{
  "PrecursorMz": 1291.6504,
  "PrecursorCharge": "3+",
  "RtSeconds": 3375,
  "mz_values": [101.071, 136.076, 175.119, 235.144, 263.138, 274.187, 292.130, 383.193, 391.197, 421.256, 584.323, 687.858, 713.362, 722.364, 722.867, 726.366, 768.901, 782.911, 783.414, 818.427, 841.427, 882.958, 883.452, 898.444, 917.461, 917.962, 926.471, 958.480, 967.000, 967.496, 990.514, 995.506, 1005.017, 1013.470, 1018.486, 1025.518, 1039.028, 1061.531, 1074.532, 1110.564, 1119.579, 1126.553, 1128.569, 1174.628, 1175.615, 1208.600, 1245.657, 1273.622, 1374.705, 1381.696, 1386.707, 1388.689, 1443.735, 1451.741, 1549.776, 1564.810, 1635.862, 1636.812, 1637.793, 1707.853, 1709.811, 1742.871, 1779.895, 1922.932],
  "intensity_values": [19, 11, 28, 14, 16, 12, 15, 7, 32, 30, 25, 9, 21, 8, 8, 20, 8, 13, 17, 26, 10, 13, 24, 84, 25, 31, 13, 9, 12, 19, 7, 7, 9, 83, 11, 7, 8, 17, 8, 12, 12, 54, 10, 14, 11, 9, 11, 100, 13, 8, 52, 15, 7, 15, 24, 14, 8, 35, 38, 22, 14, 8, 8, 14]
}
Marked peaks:
y1 175.119
y2 274.187
y3 421.256
y4 584.323
y5 713.362
y6 841.427
y7 898.444
y8 1013.470
y9 1126.553
y10 1273.622
y11 1386.707
y12 1549.776
y13 1636.812
y14 1707.853
y17 1922.932
b2 263.138
b3 391.197
b12 1208.600
b15 1451.741
b15++ 726.366
b16 1564.810
b16++ 782.911
b17 1635.862
b17++ 818.427
b18++ 882.958
b19++ 926.471
y27-NH3++ 1388.689
b11-H2O 1119.579
b19-H2O++ 917.461
b19-NH3++ 917.962
b20-H2O++ 967.000
b20-NH3++ 967.496
b21-H2O++ 995.506
b22-H2O++ 1039.028
b23-H2O++ 1074.532
b24-NH3++ 1110.564
a2 235.144
internal YQ 292.130
internal PDGI 383.193
Imm-Q 101.071
Imm-Y 136.076
b16++ M+1 783.414
b18++ M+1 883.452
Putative IDs:
#1 VYQPDGILHGGATAALAESVGSAASYIFLDGQEYFVR: 99%
PTMs: none
Calculated mass: 3871.9057 Da
Precursor error: +6.1 ppm
Bonds covered: 23 of 36
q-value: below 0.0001
Precursor neutral mass: 3871.929 Da

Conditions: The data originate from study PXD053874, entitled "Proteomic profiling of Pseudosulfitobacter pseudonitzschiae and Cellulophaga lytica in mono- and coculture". Organisms in this study: Cellulophaga lytica and Pseudosulfitobacter pseudonitzschiae. Protease: trypsin. Acquisition details: instrument Orbitrap Exploris 480, fragmentation HCD.